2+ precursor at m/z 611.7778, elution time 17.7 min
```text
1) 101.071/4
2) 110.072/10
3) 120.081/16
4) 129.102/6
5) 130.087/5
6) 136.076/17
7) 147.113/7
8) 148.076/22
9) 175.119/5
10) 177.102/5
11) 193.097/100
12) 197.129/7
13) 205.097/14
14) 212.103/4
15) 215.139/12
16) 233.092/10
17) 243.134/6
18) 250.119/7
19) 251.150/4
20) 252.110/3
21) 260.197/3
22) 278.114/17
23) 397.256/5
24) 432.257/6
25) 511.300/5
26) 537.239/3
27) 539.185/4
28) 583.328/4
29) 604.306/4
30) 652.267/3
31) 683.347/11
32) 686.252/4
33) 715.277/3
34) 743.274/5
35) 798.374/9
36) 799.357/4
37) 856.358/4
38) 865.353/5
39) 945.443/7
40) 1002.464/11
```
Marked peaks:
| m/z | ion |
|---|---|
| 147.113 | y1 +K |
| 260.197 | y2 +L |
| 397.256 | y3 +H |
| 511.300 | y4 +N |
| 683.347 | y6 +GD |
| 798.374 | y7 +D |
| 945.443 | y8 +F |
| 1002.464 | y9 +G |
| 278.114 | b2 +[+57.0215]-YG |
| 129.102 | y1-H2O |
| 130.087 | y1-NH3 |
| 193.097 | a1 |
| 250.119 | a2 |
| 177.102 | int. GF-CO |
| 205.097 | int. GF |
| 251.150 | int. HL |
| 252.110 | int. NH |
| 110.072 | imm H |
| 120.081 | imm F |
| 136.076 | imm Y |
Suggested sequence: [+57.0215]-YGFDGDNHLK
Match confidence: 85%
Other candidates: none of these (15%)
Modifications: carbamidomethylation on the N-terminus; Molecular formula: C54H75N15O18; Calculated mass: 1221.5415 Da; Intensity explained: 69%

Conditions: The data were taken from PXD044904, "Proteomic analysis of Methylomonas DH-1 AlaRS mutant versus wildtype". The material is from Methylomonas sp. Sample conditions: strain: DH-1; material: cells; medium: nitrate mineral salts medium with 20% methane. The proteins had been digested by trypsin. Spectra were recorded on Q Exactive Plus using HCD fragmentation.